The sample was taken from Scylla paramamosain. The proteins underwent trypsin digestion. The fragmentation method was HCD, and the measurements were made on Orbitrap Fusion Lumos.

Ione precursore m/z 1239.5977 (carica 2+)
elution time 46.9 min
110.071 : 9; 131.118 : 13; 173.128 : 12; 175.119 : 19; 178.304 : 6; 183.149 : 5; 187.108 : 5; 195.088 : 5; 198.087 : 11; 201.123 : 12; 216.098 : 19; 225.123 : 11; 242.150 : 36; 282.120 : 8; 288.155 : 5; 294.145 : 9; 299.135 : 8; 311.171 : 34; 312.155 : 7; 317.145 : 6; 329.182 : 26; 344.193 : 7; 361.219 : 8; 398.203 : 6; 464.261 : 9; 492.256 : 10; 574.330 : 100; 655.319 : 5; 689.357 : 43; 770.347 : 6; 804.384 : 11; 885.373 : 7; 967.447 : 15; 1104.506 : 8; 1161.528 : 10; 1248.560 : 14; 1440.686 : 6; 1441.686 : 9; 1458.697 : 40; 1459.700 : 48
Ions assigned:
110.071	imm H
173.128	int SL-CO
175.119	y1
187.108	int VS
195.088	int GH
198.087	int QS-H2O
201.123	int SL
216.098	int QS
225.123	b2-NH3
242.150	b2
282.120	int SGH
288.155	int SLS
299.135	int SQT-H2O
311.171	b3-H2O
312.155	b3-NH3
317.145	int SQT
329.182	b3
344.193	y3-NH3
361.219	y3
492.256	int PLSGH
574.330	y6
655.319	int PLSGHY
689.357	y7
804.384	y8
967.447	y9
1104.506	y10
1161.528	y11
1248.560	y12
1440.686	y14-H2O
1441.686	y14-H2O iso1
1458.697	y14
1459.700	y14 iso1
Rank 1: LQSLSQTFDPLSGHYDDGGVSVR (almost certain)
Mods: none | Mass error: -0.6 ppm | Backbone bonds with an ion: 12 of 22 | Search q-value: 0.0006 | From protein: Tyrosinase copper-binding domain-containing protein (O3P69_015327, A0AAW0T520) | Protein positions: 48-70